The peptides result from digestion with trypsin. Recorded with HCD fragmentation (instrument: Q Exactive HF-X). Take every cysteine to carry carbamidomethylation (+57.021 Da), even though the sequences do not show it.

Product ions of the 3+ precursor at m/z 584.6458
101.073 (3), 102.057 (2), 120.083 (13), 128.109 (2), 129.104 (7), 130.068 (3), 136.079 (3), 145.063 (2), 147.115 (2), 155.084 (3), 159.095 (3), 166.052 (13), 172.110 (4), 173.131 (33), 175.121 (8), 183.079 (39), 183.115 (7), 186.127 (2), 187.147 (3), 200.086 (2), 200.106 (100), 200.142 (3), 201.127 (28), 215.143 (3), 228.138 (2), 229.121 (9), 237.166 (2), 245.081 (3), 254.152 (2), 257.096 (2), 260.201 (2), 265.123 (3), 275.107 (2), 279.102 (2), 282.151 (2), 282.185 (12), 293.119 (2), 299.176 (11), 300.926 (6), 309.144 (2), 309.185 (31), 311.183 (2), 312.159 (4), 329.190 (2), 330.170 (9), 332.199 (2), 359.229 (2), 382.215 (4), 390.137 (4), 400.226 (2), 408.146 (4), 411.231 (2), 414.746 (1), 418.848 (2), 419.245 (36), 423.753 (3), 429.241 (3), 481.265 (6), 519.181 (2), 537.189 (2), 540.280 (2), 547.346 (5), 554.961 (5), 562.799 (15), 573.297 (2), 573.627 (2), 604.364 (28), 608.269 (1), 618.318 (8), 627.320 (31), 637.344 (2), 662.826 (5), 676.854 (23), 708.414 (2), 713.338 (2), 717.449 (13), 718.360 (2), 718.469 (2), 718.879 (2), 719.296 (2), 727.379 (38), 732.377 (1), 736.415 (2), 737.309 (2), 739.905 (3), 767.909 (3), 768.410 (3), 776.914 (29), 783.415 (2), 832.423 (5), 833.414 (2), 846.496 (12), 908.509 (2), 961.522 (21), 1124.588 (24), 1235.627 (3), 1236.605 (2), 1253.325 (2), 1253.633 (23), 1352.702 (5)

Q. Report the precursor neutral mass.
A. First m/z − 1.00728, then × 3: 1750.916 Da.

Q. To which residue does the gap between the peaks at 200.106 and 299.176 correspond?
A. gap=99.070; residue=valine (V); residue mass=99.068

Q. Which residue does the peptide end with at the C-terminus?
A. That is arginine (R).

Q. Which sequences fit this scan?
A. AQVTVEYDELGKPFR
Match confidence: 99%

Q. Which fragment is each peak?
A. Imm-Q at 101.07; Imm-E at 102.06; Imm-F at 120.08; Imm-Y at 136.08; a2 at 172.11; VT-CO internal at 173.13; y1 at 175.12; b2-NH3 at 183.08; VT-H2O internal at 183.12; GK internal at 186.13; b2 at 200.11; QV-CO internal at 200.14; VT internal at 201.13; QV internal at 228.14; VE internal at 229.12; DE internal at 245.08; EY-CO internal at 265.12; EY-H2O internal at 275.11; YD internal at 279.10; b3-NH3 at 282.15; EY internal at 293.12; b3 at 299.18; TVE-H2O internal at 312.16; TVE internal at 330.17; y6 2+ at 359.23; b4-H2O at 382.22; EYD-H2O internal at 390.14; b4 at 400.23; EYD internal at 408.15; y7-H2O 2+ at 414.75; y3 at 419.25; y7 2+ at 423.75; VTVE internal at 429.24; y8 2+ at 481.27; EYDE internal at 537.19; y4 at 547.35; y9 2+ at 562.80; y5 at 604.36; y10-H2O 2+ at 618.32; y10 2+ at 627.32; y11 2+ at 676.85; y6 at 717.45; y12 2+ at 727.38; y13-H2O 2+ at 767.91; y13-H2O 2+ iso1 at 768.41; y13 2+ at 776.91; y7 at 846.50; y8 at 961.52; y9 at 1124.59; y10-H2O at 1235.63; y10-NH3 at 1236.61; y10 at 1253.63; y11 at 1352.70